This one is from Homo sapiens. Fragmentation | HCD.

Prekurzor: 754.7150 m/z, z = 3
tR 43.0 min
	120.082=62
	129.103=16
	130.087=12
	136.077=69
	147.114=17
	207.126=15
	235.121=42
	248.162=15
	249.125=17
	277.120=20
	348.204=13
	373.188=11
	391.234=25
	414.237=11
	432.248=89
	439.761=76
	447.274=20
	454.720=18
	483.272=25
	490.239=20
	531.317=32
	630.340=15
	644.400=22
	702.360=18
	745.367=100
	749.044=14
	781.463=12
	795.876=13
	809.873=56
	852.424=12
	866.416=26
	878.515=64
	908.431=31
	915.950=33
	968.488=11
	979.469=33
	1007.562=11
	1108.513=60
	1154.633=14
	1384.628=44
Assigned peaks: 147.114 y1 +K; 248.162 y2 +T; 432.248 y4 +PS; 531.317 y5 +V; 644.400 y6 +I; 781.463 y7 +H; 391.234 y7^2; 878.515 y8 +P; 439.761 y8^2; 1007.562 y9 +E; 1154.633 y10 +F; 483.272 b5; 630.340 b6 +F; 745.367 b7 +D; 373.188 b7^2; 908.431 b8 +Y; 454.720 b8^2; 979.469 b9 +A; 490.239 b9^2; 1108.513 b10 +E; 1384.628 b12 +FE; 809.873 b14^2 +PH; 866.416 b15^2 +I; 915.950 b16^2 +V; 129.103 y1-18; 130.087 y1-17; 414.237 y4-18; 749.044 p-17^3; 207.126 internal PH-28; 235.121 internal PH; 249.125 internal EF-28; 277.120 internal EF; 348.204 internal PHI; 447.274 internal PHIV; 120.082 immonium F; 136.077 immonium Y
Candidates, best first:
#1 RASPAFDYAEFEPHIVPSTK (prob. 99%)
Mods: none
Precursor mass error: +5.1 ppm
Matched intensity: 95%
Source protein: Surfeit locus protein 2 (SURF2, Q15527)
Residues: 57-76
Precursor neutral mass: 2261.123 Da